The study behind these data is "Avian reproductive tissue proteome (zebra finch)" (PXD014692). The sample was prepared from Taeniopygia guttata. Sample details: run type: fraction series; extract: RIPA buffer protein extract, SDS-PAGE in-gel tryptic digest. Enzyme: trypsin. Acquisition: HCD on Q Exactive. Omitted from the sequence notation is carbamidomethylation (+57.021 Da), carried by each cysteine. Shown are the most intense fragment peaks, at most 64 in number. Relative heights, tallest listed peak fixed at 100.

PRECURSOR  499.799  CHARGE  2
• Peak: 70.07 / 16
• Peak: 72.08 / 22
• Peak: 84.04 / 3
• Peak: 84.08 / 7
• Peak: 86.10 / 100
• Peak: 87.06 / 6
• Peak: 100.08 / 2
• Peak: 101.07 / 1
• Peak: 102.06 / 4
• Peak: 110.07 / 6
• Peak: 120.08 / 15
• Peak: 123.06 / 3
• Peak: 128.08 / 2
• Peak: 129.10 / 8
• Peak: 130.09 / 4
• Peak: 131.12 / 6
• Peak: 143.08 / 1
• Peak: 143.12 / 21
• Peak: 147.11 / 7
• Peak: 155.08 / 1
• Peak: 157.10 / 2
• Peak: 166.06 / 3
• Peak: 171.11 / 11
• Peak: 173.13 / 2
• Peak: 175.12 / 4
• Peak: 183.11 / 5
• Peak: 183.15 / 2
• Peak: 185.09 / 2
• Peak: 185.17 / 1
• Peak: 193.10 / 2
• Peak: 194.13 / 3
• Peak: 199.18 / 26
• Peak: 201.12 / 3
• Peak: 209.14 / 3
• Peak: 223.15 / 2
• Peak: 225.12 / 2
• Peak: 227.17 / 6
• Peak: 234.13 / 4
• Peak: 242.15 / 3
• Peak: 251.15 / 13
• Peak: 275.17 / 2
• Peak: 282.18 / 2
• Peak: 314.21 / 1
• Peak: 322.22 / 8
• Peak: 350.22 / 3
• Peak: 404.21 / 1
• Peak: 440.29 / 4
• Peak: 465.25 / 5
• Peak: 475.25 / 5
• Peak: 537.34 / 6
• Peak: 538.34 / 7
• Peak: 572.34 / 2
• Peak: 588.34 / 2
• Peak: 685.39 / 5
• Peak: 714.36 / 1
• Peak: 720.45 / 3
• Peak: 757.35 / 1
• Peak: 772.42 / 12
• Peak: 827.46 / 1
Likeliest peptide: LISPIAEGAK
Posterior probability: 99%
Elemental formula: C45H79N11O14
Order not shown by the fragments: G8-A9
Annotated peaks: immonium P (70.07), immonium E-H2O (84.04), immonium K-NH3 (84.08), immonium L/I (86.10), immonium E (102.06), y1-H2O (129.10), y1-NH3 (130.09), y1 (147.11), int. SP-CO (157.10), int. SP (185.09), a2 (199.18), y2-NH3 (201.12), b2 (227.17), y3 (275.17), int. PIA (282.18), b3 (314.21), y4 (404.21), y5 (475.25), y6 (588.34), y7 (685.39), y8 (772.42)